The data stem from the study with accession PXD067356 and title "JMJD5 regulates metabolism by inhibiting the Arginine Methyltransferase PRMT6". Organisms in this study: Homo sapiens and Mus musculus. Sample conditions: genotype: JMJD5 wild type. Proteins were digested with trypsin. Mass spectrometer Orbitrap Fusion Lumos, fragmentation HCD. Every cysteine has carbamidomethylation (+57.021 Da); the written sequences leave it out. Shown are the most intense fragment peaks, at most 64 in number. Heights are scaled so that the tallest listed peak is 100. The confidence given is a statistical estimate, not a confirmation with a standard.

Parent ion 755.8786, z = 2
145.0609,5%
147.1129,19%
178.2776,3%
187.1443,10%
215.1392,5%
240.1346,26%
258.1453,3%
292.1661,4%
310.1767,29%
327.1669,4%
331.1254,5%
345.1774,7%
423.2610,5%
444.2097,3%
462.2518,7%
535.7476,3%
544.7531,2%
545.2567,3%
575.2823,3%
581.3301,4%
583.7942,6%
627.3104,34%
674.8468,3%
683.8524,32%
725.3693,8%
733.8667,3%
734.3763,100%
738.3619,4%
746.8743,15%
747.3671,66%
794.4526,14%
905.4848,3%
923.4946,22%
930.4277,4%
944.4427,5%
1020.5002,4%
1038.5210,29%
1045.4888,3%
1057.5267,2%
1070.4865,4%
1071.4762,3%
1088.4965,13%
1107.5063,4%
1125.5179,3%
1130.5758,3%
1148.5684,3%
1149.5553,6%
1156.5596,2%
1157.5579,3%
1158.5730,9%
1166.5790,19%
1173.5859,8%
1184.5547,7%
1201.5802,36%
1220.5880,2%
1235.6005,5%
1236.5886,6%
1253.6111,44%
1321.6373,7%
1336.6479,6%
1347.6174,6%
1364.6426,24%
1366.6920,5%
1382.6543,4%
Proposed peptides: {"[Carbamyl]-TLSQDEGRGTLYK": "leaning"}
Neutral mass: 1509.743 Da
Annotation:
b1+ 145.06
y1+ 147.11
int. TL-CO 187.14
int. TL 215.14
b2-H2O+ 240.13
b2+ 258.15
y2-H2O+ 292.17
y2+ 310.18
b3-H2O+ 327.17
int. SQD 331.13
b3+ 345.18
y3+ 423.26
int. LSQD 444.21
y8++ 462.25
b10-H2O++ 535.75
b10++ 544.75
b10++ M+1 545.26
y10-NH3++ 575.28
y5+ 581.33
y10++ 583.79
y11++ 627.31
y12-H2O++ 674.85
y12++ 683.85
p-H2O++ 746.87
p-NH3++ 747.37
y7+ 794.45
y8-H2O+ 905.48
y8+ 923.49
b8+ 930.43
y9+ 1038.52
b10-H2O+ 1070.49
b10-NH3+ 1071.48
b10+ 1088.50
y10-H2O+ 1148.57
y10-NH3+ 1149.56
y10+ 1166.58
a11+ 1173.59
b11-NH3+ 1184.55
b11+ 1201.58
y11-H2O+ 1235.60
y11-NH3+ 1236.59
y11+ 1253.61
a12+ 1336.65
b12-NH3+ 1347.62
b12+ 1364.64
y12+ 1366.69